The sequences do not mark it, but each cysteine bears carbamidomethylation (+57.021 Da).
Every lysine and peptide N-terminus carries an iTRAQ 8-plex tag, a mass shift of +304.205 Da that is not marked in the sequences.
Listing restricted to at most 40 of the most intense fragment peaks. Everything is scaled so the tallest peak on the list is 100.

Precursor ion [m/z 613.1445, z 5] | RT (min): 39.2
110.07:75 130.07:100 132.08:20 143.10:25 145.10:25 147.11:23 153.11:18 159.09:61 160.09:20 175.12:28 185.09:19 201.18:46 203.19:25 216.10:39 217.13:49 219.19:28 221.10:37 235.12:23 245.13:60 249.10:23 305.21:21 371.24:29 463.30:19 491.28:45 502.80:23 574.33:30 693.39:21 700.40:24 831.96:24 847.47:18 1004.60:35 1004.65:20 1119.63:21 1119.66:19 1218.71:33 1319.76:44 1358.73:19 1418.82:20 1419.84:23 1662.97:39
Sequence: WTTSQLLQHPFVTVDSNKPVR
Chance of being right: 99%
Lower-ranked matches: none close
Monoisotopic mass: 3060.6970 Da | Mass error: -3.6 ppm | Intensity explained: 55% | Bond coverage: 10 of 20 | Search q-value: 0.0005 | Protein: STE20-like serine/threonine-protein kinase (Slk, O54988) | Protein positions: 281-301 | Protein's organism: Mus musculus | Precursor neutral mass: 3060.686 Da | Residues whose order the peaks leave open: S4-H9, P10-F11, S16-K18, P19-V20
What each peak is: {"immonium H": 110.07, "immonium W": 159.09, "int(PF)": 245.13, "int(PF-CO)": 217.13, "b1": 491.28, "y9": 1319.76, "y12": 1662.97, "int(SQ)": 216.10, "y6": 1004.60, "y8": 1218.71, "b2-H2O": 574.33, "y3": 371.24, "y1": 175.12, "y12 2+": 831.96, "y6 2+": 502.80, "b3": 693.39, "y7": 1119.63, "y10": 1418.82, "a1": 463.30}

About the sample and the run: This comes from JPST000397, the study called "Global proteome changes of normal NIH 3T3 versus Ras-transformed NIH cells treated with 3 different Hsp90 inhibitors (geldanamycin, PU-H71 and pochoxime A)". Sampled organism(s): Mus musculus. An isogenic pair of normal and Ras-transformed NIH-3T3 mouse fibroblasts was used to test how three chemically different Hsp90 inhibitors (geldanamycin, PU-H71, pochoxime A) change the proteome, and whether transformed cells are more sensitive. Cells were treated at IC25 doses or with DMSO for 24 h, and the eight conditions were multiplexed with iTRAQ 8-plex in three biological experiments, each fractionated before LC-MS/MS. Sample details: material: cultured fibroblast cells; time: 24 h treatment; medium: DMEM with 10% fetal bovine serum; mixed in run: normal NIH-3T3 and Ras-transformed NIH-3T3 cells treated with vehicle (DMSO), geldanamycin, PU-H71 or pochoxime A. Enzyme used for proteolysis: trypsin. Instrument: TripleTOF 5600.